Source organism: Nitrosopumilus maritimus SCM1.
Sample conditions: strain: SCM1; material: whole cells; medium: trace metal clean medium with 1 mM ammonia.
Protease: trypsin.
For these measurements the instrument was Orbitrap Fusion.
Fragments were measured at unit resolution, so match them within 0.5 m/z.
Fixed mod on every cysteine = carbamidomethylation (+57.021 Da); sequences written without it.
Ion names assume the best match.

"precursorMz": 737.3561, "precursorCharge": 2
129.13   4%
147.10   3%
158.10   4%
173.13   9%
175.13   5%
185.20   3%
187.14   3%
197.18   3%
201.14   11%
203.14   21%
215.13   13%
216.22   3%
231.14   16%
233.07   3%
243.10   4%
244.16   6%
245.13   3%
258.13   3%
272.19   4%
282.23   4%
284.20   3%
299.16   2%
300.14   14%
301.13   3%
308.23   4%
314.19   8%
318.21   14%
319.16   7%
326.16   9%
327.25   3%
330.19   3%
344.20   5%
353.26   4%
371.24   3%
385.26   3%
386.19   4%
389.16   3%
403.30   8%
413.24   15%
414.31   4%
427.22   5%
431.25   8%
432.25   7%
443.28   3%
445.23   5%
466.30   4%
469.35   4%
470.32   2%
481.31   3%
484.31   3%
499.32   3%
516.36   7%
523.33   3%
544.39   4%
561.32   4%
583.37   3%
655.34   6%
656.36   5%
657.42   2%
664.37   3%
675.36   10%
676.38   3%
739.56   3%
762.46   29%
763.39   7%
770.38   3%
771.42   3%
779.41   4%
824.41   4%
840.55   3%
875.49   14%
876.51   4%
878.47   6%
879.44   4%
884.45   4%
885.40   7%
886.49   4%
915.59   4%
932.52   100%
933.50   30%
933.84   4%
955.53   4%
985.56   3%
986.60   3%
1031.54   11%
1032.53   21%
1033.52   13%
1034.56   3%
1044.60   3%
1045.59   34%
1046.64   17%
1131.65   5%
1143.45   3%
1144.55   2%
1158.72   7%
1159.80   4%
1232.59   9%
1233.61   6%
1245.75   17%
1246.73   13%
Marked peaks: 175.13 [y1]; 469.35 [y3]; 655.34 [y5]; 770.38 [y6]; 884.45 [y7]; 1031.54 [y8]; 243.10 [b2]; 344.20 [b3]; 443.28 [b4]; 158.10 [y1-NH3]; 326.16 [b3-H2O]; 215.13 [a2]
Top hit: EITVFNDGEFFR
Probability correct: 0.90
Next best: nothing close
PTMs: none | Theoretical neutral mass: 1472.6936 Da | Precursor mass error: +2.7 ppm | Matched intensity: 9% | Bonds covered: 8 of 11 | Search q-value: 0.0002 | Protein: NAD-dependent epimerase/dehydratase (Nmar_0122, A9A161) | Measured neutral mass: 1472.698 Da | Order not fixed by the main ion series: E1-I2, G8-E9